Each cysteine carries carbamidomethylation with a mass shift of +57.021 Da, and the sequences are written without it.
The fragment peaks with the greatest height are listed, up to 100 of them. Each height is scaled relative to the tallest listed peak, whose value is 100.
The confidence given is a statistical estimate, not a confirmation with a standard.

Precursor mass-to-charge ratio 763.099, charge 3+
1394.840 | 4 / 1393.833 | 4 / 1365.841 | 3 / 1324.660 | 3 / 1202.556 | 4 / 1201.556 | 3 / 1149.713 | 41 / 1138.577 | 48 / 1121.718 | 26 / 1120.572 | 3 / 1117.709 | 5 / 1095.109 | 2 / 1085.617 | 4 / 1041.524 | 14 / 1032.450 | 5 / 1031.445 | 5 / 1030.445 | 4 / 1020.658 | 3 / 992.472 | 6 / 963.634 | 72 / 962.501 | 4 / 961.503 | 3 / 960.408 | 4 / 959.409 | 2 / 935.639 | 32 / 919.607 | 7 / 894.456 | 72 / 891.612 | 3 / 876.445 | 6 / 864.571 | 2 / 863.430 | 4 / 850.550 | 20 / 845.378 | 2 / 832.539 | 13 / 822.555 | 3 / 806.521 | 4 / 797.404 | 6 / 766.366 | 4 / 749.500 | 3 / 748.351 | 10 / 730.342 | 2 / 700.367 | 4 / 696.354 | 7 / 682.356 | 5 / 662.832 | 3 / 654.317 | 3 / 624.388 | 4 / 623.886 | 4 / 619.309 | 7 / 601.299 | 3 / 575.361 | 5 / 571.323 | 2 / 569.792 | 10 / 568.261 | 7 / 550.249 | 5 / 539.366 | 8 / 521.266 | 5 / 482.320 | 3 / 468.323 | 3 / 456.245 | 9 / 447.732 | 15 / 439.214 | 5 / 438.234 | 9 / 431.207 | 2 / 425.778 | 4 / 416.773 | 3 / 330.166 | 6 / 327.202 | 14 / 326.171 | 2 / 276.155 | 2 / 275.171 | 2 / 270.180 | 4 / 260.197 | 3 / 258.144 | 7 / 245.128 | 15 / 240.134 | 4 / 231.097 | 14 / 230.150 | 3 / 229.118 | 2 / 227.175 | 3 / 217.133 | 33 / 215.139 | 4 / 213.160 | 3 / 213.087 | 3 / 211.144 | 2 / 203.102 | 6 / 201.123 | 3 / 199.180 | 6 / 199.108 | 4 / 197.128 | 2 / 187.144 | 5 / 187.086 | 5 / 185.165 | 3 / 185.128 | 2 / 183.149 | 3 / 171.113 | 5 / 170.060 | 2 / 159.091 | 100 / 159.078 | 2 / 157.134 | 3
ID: VGLIRPITLWPFPTKEYEK [very strong, 99%]
Modified residues: none; Share of listed intensity explained: 81%; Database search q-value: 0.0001; Protein: Pyruvate flavodoxin/ferredoxin oxidoreductase domain protein (Cthe_0866, A3DDS1); Organism: Acetivibrio thermocellus; Neutral mass: 2286.275 Da; Order taken from the database: V1-L3, I4-R5, P6-I7, E18-K19
Fragment annotation:
| m/z | ion |
|---|---|
| 276.155 | y_2+ |
| 439.214 | y_3+ |
| 568.261 | y_4+ |
| 696.354 | y_5+ |
| 797.404 | y_6+ |
| 894.456 | y_7+ |
| 447.732 | y_7++ |
| 1041.524 | y_8+ |
| 521.266 | y_8++ |
| 1138.577 | y_9+ |
| 569.792 | y_9++ |
| 1324.660 | y_10+ |
| 662.832 | y_10++ |
| 270.180 | b_3+ |
| 539.366 | b_5+ |
| 749.500 | b_7+ |
| 850.550 | b_8+ |
| 425.778 | b_8++ |
| 963.634 | b_9+ |
| 482.320 | b_9++ |
| 1149.713 | b_10+ |
| 575.361 | b_10++ |
| 623.886 | b_11++ |
| 1393.833 | b_12+ |
| 258.144 | y_2-H2O+ |
| 550.249 | y_4-H2O+ |
| 876.445 | y_7-H2O+ |
| 1120.572 | y_9-H2O+ |
| 654.317 | y_10-NH3++ |
| 832.539 | b_8-H2O+ |
| 416.773 | b_8-H2O++ |
| 822.555 | a_8+ |
| 935.639 | a_9+ |
| 1121.718 | a_10+ |
| 1365.841 | a_12+ |
| 171.113 | GL internal |
| 183.149 | PI-CO internal |
| 187.144 | IT-CO internal |
| 197.128 | IT-H2O internal |
| 199.108 | PT internal |
| 199.180 | LI-CO internal |
| 211.144 | PI internal |
| 215.139 | IT internal |
| 217.133 | PF-CO internal |
| 227.175 | LI internal |
| 230.150 | TK internal |
| 245.128 | PF internal |
| 327.202 | PTK internal |
| 431.207 | WPF internal |
| 456.245 | PTKE internal |
| 571.323 | PFPTK internal |
| 619.309 | PTKEY internal |
| 700.367 | PFPTKE internal |
| 748.351 | PTKEYE internal |
| 159.091 | W immonium |
| 624.388 | b_11++ 13C |
| 1394.840 | b_12+ 13C |

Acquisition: Sample conditions: organism: SEM1b microbial consortium (Ruminiclostridium thermocellum, Coprothermobacter proteolyticus, Methanothermobacter thermautotrophicus and others); material: cells from culture; medium: spruce cellulose medium; time: 13 h. The protease used was trypsin. Instrument and fragmentation method: Q Exactive, HCD.